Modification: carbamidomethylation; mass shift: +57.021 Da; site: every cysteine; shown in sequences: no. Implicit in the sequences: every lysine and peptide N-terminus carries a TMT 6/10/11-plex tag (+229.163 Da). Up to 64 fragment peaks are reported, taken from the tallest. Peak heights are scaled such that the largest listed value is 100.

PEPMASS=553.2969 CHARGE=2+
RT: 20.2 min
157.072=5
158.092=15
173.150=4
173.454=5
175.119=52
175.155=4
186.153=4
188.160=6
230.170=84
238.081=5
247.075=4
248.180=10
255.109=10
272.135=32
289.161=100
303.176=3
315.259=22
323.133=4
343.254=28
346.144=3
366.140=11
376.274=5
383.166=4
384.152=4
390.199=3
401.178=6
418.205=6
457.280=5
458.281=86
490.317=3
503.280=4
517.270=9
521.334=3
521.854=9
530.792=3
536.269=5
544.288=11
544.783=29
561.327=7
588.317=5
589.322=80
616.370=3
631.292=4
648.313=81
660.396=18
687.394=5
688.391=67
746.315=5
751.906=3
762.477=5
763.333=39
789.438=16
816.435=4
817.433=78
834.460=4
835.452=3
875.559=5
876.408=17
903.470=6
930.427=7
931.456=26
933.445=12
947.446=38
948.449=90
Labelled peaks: 175.119 is y1 +R; 289.161 is y2 +N; 418.205 is y3 +E; 517.270 is y4 +V; 648.313 is y5 +M; 763.333 is y6 +D; 343.254 is b1 +I; 458.281 is b2 +D; 589.322 is b3 +M; 688.391 is b4 +V; 817.433 is b5 +E; 158.092 is y1-NH3; 272.135 is y2-NH3; 401.178 is y3-NH3; 631.292 is y5-NH3; 746.315 is y6-NH3; 315.259 is a1; 561.327 is a3; 660.396 is a4; 789.438 is a5; 544.288 is prec-H2O++; 544.783 is prec-NH3++; 247.075 is internal DM; 346.144 is internal DMV; 230.170 is cleaved tag
ID: IDMVENR
Estimated probability: 0.99
Not ruled out: none in contention
Precursor error: -0.7 ppm
Explained intensity: 71%
Bonds covered: 6 of 6
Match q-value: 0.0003
Order taken from the database: none

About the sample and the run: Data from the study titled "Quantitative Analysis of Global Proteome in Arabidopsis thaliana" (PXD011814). Sampled organism(s): Arabidopsis thaliana. Recorded for this sample: material: seedling. Proteolysis was carried out with trypsin. Peptides were fragmented with HCD and the spectra were recorded on Q Exactive.